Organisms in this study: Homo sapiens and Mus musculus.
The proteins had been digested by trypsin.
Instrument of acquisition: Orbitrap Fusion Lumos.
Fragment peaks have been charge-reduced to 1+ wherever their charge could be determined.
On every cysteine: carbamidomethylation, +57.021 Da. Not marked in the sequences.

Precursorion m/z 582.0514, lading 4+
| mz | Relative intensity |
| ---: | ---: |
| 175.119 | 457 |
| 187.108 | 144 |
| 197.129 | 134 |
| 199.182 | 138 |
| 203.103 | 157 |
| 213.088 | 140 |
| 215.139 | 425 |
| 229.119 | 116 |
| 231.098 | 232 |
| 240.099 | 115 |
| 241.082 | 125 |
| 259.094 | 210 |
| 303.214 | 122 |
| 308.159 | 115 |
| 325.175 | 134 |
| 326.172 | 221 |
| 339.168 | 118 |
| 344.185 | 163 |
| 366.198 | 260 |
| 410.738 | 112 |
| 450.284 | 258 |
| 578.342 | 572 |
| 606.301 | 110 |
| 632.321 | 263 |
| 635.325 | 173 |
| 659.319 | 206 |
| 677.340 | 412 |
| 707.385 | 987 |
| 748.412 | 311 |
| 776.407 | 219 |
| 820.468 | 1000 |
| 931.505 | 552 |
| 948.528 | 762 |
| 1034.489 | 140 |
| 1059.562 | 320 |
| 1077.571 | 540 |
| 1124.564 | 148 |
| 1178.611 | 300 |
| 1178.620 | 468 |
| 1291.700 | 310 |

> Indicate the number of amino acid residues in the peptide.
19 residues in total.

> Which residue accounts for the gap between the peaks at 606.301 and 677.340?
Subtraction gives 71.039, which matches the residue mass of alanine (A) (71.037).

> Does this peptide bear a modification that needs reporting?
Yep: cyclisation to pyroglutamate on the N-terminus.

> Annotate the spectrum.
175.12 y1, 197.13 internal LT-H2O, 203.10 internal TE-CO, 213.09 internal TE-H2O, 215.14 internal LT, 229.12 internal VE, 231.10 internal TE, 241.08 internal EE-H2O, 259.09 internal EE, 303.21 y2, 326.17 internal ELT-H2O, 344.19 internal ELT, 410.74 y6++, 450.28 y3, 578.34 y4, 606.30 b5, 677.34 b6, 707.39 y5, 748.41 a7, 776.41 b7, 820.47 y6, 931.51 y7-NH3, 948.53 y7, 1034.49 b9, 1059.56 y8-H2O, 1077.57 y8, 1178.62 y9, 1291.70 y10

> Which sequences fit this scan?
1. [Gln->pyro-Glu]-QKHTQAVEELTEQLEQFKR [confident, 99%]